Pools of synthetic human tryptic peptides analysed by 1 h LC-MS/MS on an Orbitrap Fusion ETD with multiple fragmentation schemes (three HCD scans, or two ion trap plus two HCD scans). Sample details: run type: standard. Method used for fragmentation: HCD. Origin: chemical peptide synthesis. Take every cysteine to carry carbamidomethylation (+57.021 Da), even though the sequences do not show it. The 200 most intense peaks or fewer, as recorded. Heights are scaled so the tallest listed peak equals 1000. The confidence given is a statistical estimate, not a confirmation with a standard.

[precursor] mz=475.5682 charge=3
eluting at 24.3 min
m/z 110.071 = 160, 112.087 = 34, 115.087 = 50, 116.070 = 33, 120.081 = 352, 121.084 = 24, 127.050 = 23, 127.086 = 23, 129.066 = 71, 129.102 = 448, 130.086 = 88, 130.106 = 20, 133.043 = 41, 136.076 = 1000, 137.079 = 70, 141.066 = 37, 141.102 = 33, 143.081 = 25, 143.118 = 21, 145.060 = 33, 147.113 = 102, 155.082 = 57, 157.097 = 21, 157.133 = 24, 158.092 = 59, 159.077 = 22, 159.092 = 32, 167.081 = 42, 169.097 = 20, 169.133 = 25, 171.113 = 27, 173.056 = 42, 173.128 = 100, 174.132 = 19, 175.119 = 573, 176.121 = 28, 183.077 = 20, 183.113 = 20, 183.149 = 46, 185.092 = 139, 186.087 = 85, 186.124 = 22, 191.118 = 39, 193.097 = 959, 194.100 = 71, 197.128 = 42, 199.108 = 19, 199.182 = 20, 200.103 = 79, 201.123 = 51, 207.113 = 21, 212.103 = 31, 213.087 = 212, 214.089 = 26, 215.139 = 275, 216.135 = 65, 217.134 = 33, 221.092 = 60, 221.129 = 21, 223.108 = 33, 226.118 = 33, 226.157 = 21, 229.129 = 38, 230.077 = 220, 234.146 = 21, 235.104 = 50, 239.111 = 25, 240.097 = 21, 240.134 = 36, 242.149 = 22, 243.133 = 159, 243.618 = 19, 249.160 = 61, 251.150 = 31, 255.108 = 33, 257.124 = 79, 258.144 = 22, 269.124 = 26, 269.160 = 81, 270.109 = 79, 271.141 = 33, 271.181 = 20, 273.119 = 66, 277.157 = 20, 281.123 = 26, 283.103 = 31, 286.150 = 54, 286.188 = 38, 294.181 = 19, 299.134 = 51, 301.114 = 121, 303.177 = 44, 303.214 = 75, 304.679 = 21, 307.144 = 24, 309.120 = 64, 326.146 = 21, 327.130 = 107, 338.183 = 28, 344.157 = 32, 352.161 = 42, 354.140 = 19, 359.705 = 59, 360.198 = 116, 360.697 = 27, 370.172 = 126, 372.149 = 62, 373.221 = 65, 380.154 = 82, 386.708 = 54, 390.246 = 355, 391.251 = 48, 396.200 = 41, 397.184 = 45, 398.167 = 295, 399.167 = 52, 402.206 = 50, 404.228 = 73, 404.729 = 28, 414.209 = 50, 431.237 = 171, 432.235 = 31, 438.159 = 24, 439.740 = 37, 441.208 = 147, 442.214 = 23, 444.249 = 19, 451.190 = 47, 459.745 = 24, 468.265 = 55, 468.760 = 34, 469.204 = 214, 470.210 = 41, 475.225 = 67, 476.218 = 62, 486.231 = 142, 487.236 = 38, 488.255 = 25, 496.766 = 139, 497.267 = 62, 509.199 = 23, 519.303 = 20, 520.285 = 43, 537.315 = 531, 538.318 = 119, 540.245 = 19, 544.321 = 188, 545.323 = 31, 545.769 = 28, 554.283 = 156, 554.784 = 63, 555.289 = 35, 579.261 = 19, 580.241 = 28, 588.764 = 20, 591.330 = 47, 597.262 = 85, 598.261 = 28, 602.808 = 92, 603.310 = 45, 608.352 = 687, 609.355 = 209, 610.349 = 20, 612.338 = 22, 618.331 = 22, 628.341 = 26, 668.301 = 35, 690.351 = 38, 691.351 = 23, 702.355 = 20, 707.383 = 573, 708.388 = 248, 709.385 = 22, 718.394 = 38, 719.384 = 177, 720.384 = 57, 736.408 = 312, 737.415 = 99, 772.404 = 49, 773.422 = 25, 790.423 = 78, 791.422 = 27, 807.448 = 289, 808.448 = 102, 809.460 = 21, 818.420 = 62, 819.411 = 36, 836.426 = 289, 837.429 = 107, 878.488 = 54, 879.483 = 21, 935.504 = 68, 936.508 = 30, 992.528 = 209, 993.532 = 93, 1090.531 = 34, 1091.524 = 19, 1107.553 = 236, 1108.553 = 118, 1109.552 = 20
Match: GYPDGGAAQAFSKR [near certain, 99%]
Modified residues: none; Molecular formula: C62H93N19O20; Precursor error: -1.2 ppm; Bond coverage: 12 of 13; Observed mass: 1423.683 Da; Stretches of unproven order: G1-Y2
Labelled peaks: imm R-NH3 = 112.087; int. AA-CO = 115.087; imm F = 120.081; imm F isotope = 121.084; int. GA = 129.066; imm Y = 136.076; imm Y isotope = 137.079; int. AA = 143.081; int. DG-CO = 145.060; y1-NH3 = 158.092; int. DG = 173.056; y1 = 175.119; y1 isotope = 176.121; int. PD-CO = 185.092; int. GGA = 186.087; a2 = 193.097; a2 isotope = 194.100; int. AQ = 200.103; int. PD = 213.087; int. PD isotope = 214.089; int. SK = 216.135; b2 = 221.092; int. DGG = 230.077; int. GGAA = 257.124; y4++ = 269.160; int. PDG = 270.109; int. AAQ = 271.141; y2-NH3 = 286.188; int. DGGA = 301.114; y2 = 303.214; y5++ = 304.679; int. PDGG = 327.130; y6-H2O++ = 359.705; y6-NH3++ = 360.198; y6-NH3++ isotope = 360.697; y3-NH3 = 373.221; y3 = 390.246; y3 isotope = 391.251; int. PDGGA = 398.167; int. PDGGA isotope = 399.167; y12+++ = 402.206; y7++ = 404.228; y7++ isotope = 404.729; y8-NH3++ = 431.237; y9-NH3++ = 459.745; int. PDGGAA = 469.204; int. PDGGAA isotope = 470.210; y10-NH3++ = 488.255; y10++ = 496.766; y10++ isotope = 497.267; y4-H2O = 519.303; y4-NH3 = 520.285; y4 = 537.315; y4 isotope = 538.318; y11-NH3++ = 545.769; y11++ = 554.283; y11++ isotope = 554.784; y11++ 2nd isotope = 555.289; y5-NH3 = 591.330; y12++ = 602.808; y12++ isotope = 603.310; y5 = 608.352; y5 isotope = 609.355; y6-H2O = 718.394; y6-NH3 = 719.384; y6-NH3 isotope = 720.384; y6 = 736.408; y6 isotope = 737.415; y7-NH3 = 790.423; y7-NH3 isotope = 791.422; y7 = 807.448; y7 isotope = 808.448; y8 = 878.488; y9 = 935.504; y9 isotope = 936.508; y10 = 992.528; y10 isotope = 993.532; y11-NH3 = 1090.531; y11 = 1107.553; y11 isotope = 1108.553; y11 2nd isotope = 1109.552